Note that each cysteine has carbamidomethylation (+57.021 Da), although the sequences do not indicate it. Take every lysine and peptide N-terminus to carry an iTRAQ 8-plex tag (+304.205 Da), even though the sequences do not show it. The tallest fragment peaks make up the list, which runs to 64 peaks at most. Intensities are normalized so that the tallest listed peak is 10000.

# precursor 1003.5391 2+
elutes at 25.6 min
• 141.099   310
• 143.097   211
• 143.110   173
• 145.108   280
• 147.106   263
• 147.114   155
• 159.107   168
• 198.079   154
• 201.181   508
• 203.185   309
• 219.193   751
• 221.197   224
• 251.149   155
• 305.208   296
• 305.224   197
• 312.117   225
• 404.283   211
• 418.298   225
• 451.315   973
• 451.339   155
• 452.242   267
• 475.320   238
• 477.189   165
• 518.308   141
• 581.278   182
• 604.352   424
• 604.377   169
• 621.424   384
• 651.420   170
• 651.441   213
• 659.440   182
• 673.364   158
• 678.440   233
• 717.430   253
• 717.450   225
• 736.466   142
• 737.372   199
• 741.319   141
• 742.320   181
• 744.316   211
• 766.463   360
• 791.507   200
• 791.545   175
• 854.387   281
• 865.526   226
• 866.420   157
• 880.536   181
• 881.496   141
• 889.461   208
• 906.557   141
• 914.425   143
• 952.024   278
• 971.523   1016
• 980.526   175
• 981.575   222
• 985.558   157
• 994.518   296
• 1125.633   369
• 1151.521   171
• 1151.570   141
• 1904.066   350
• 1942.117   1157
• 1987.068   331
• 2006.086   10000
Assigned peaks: 451.32 [y1], 678.44 [y3], 791.55 [y4], 906.56 [y5], 452.24 [b1], 581.28 [b2], 737.37 [b4], 866.42 [b5], 518.31 [y6-H2O 2+], 994.52 [prec-H2O 2+], 305.21 [whole tag]
Proposed peptide: M[Oxidation]EGVESFDINLK
Chance of being right: 0.90
Formula: C74[13C]14H144N20[15N]2O28S; Intensity explained: 11%; Bonds covered: 8 of 11; Residues whose order the peaks leave open: G3-V4, S6-F7, N10-L11

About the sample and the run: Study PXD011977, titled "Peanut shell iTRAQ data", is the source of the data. Species of origin: Arachis hypogaea. Sample conditions: run type: fraction series; material: shell; extract: high-pH reversed-phase peptide fraction; itraq channels: mixed treatment conditions. The proteins had been digested by trypsin. Acquisition was done on TripleTOF 5600.